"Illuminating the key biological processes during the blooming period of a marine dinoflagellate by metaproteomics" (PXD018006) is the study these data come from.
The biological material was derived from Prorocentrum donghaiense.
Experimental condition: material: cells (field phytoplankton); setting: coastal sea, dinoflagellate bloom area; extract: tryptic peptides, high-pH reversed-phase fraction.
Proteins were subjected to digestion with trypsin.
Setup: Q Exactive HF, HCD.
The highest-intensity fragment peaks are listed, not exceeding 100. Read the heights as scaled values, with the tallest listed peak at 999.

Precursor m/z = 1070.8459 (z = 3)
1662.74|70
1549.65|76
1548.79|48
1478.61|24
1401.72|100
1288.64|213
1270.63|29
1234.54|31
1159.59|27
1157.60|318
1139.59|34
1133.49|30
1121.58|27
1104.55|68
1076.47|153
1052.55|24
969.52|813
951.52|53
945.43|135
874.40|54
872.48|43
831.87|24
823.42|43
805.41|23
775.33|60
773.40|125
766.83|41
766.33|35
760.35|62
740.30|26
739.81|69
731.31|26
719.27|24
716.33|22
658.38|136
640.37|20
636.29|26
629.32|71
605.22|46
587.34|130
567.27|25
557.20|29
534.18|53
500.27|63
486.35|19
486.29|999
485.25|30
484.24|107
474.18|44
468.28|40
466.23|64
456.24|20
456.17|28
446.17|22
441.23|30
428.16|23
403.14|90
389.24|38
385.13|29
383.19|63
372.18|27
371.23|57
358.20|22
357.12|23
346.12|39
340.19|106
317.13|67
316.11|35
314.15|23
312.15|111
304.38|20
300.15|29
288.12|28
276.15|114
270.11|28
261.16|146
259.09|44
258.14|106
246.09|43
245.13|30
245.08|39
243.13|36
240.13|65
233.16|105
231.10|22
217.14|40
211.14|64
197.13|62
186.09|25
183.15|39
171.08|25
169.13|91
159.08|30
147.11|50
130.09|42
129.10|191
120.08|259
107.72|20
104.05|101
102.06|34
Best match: KEIEEMNAMGTEDALFLMSTPVDATPLEK (confidence 99%)
Chemical formula: C138H224N32O49S3 | Mass error: -0.7 ppm | Backbone bonds with an ion: 25 of 28 | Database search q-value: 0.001 | Source protein: Protein TIC 20 (PCOR1329_LOCUS38722, A0ABN9TFQ4) | Observed mass: 3209.516 Da | Residues the ladder does not order: K1-E2, E12-D13, S19-T20
Fragment matches:
147.11	y(1)
276.15	y(2)
389.24	y(3)
486.29	y(4)
587.34	y(5)
658.38	y(6)
773.40	y(7)
872.48	y(8)
969.52	y(9)
1157.60	y(11)
1288.64	y(12)
1401.72	y(13)
1548.79	y(14)
258.14	b(2)
371.23	b(3)
500.27	b(4)
629.32	b(5)
760.35	b(6)
874.40	b(7)
945.43	b(8)
1076.47	b(9)
1133.49	b(10)
1234.54	b(11)
1478.61	b(13)
739.81	b(13) 2+
1549.65	b(14)
775.33	b(14) 2+
1662.74	b(15)
831.87	b(15) 2+
129.10	y(1)-H2O
130.09	y(1)-NH3
468.28	y(4)-H2O
640.37	y(6)-H2O
951.52	y(9)-H2O
1052.55	y(10)-H2O
1139.59	y(11)-H2O
1270.63	y(12)-H2O
240.13	b(2)-H2O
731.31	b(13)-NH3 2+
766.33	b(14)-H2O 2+
159.08	int(GT)
169.13	int(PV-CO)
183.15	int(PL-CO)
186.09	int(NA)
197.13	int(PV)
211.14	int(PL)
217.14	int(LM-CO)
231.10	int(TE)
233.16	int(LF-CO)
243.13	int(EI)
245.08	int(ED)
245.13	int(LM)
246.09	int(MN)
259.09	int(EE)
261.16	int(LF)
270.11	int(GTE-H2O)
288.12	int(GTE)
300.15	int(DAL)
312.15	int(PVD)
316.11	int(EDA)
317.13	int(MNA)
340.19	int(PLE)
346.12	int(TED)
372.18	int(EIE)
383.19	int(PVDA)
403.14	int(GTED)
441.23	int(TPLE)
446.17	int(EMNA)
484.24	int(PVDAT)
102.06	E immonium
104.05	M immonium
120.08	F immonium
766.83	b(14)-H2O 2+ isotope